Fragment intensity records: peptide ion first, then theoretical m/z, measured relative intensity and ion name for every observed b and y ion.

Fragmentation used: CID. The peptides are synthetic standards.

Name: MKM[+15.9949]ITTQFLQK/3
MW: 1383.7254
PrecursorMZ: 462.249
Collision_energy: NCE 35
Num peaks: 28
147.11 12 y_1
260.14 7 b_2
268.17 7 y_4 2+
275.17 10 y_2
311.16 20 b_5 2+
332.19 8 y_5 2+
361.68 19 b_6 2+
382.72 20 y_6 2+
388.26 44 y_3
425.71 43 b_7 2+
433.24 21 y_7 2+
499.25 10 b_8 2+
520.26 13 b_4
535.32 100 y_4
555.79 11 b_9 2+
563.30 49 y_9 2+
619.82 27 b_10 2+
621.31 20 b_5
627.35 70 y_10 2+
663.38 43 y_5
722.36 9 b_6
764.43 38 y_6
850.42 5 b_7
865.48 3 y_7
978.56 1 y_8
997.48 2 b_8
1110.57 1 b_9
1125.60 1 y_9

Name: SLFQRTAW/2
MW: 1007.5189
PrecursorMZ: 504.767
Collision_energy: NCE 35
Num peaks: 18
201.12 17 b_2
205.10 40 y_1
276.13 12 y_2
331.17 1 y_5 2+
348.19 10 b_3
367.20 1 b_6 2+
377.18 4 y_3
402.72 5 b_7 2+
404.71 100 y_6 2+
461.25 2 y_7 2+
476.25 5 b_4
533.28 16 y_4
632.35 10 b_5
661.34 27 y_5
733.40 12 b_6
804.44 100 b_7
808.41 58 y_6
921.49 1 y_7

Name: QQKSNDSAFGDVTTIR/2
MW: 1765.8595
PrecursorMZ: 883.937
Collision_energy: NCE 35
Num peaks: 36
288.20 2 y_2
385.22 2 b_3
389.25 7 y_3
472.25 1 b_4
490.26 17 y_9 2+
490.30 17 y_4
532.24 1 b_10 2+
586.29 2 b_5
589.37 61 y_5
591.29 2 y_11 2+
639.29 3 b_12 2+
648.31 2 y_12 2+
691.83 1 y_13 2+
701.32 17 b_6
704.39 8 y_6
740.34 1 b_14 2+
755.88 54 y_14 2+
761.42 36 y_7
788.35 4 b_7
796.88 3 b_15 2+
859.39 5 b_8
908.48 26 y_8
979.52 16 y_9
1006.46 5 b_9
1063.48 1 b_10
1066.55 100 y_10
1178.51 18 b_11
1181.58 17 y_11
1277.58 5 b_12
1295.62 14 y_12
1378.62 4 b_13
1382.65 38 y_13
1479.67 1 b_14
1510.75 8 y_14
1592.76 4 b_15
1638.81 1 y_15

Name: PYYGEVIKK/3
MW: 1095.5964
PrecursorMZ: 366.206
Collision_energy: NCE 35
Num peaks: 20
138.11 1 y_2 2+
147.11 12 y_1
194.65 10 y_3 2+
244.18 64 y_4 2+
261.12 26 b_2
275.21 23 y_2
337.22 9 y_6 2+
388.29 73 y_3
418.75 100 y_7 2+
424.19 9 b_3
475.75 1 b_8 2+
481.21 16 b_4
487.36 26 y_4
500.28 58 y_8 2+
610.25 61 b_5
616.40 3 y_5
673.42 20 y_6
709.32 11 b_6
822.40 2 b_7
836.49 2 y_7

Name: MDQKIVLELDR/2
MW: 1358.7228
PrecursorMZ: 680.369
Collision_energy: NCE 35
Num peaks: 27
247.07 4 b_2
290.15 5 y_2
323.18 1 y_5 2+
358.19 4 b_6 2+
372.72 2 y_6 2+
375.13 14 b_3
403.23 19 y_3
429.26 1 y_7 2+
479.26 1 b_8 2+
493.31 4 y_8 2+
503.23 17 b_4
532.27 27 y_4
557.33 47 y_9 2+
593.31 4 b_10 2+
614.85 9 y_10 2+
616.31 45 b_5
645.36 51 y_5
715.38 17 b_6
744.43 100 y_6
828.46 14 b_7
857.51 68 y_7
957.51 8 b_8
985.60 26 y_8
1070.59 4 b_9
1113.66 4 y_9
1185.62 14 b_10
1228.69 1 y_10

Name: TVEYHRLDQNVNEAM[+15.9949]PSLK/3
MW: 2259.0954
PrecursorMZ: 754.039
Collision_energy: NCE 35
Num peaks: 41
260.20 2 y_2
296.16 6 y_5 2+
330.17 7 b_3
347.23 1 y_3
396.20 3 y_7 2+
444.28 23 y_4
450.24 7 b_7 2+
453.22 6 y_8 2+
493.23 17 b_4
507.75 22 b_8 2+
571.78 8 b_9 2+
591.32 10 y_5
623.81 20 y_11 2+
628.80 48 b_10 2+
630.29 17 b_5
662.35 23 y_6
678.34 90 b_11 2+
735.36 35 b_12 2+
786.39 11 b_6
791.40 19 y_7
799.88 31 b_13 2+
835.40 18 b_14 2+
884.44 26 y_15 2+
899.47 6 b_7
905.44 59 y_8
908.92 60 b_15 2+
965.98 29 y_16 2+
1000.96 6 b_17 2+
1004.51 12 y_9
1014.50 20 b_8
1030.50 100 y_17 2+
1057.50 15 b_18 2+
1118.55 4 y_10
1142.56 5 b_9
1246.61 10 y_11
1256.60 4 b_10
1355.67 2 b_11
1361.64 7 y_12
1469.71 1 b_12
1474.72 1 y_13
1598.76 1 b_13

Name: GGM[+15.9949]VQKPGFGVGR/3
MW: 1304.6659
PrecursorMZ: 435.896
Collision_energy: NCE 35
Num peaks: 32
166.11 1 y_3 2+
175.12 3 y_1
232.14 3 y_2
262.09 30 b_3
268.15 5 y_5 2+
309.16 4 b_6 2+
331.21 4 y_3
345.19 24 y_7 2+
357.68 6 b_7 2+
361.15 23 b_4
386.19 5 b_8 2+
388.23 14 y_4
409.24 49 y_8 2+
459.73 6 b_9 2+
473.27 55 y_9 2+
488.24 3 b_10 2+
489.21 12 b_5
522.80 100 y_10 2+
535.30 4 y_5
537.77 3 b_11 2+
566.28 3 b_12 2+
592.32 3 y_6
596.32 10 y_11 2+
617.31 4 b_6
624.83 2 y_12 2+
689.37 9 y_7
714.36 1 b_7
771.38 2 b_8
817.47 1 y_8
918.45 1 b_9
945.53 1 y_9
975.47 1 b_10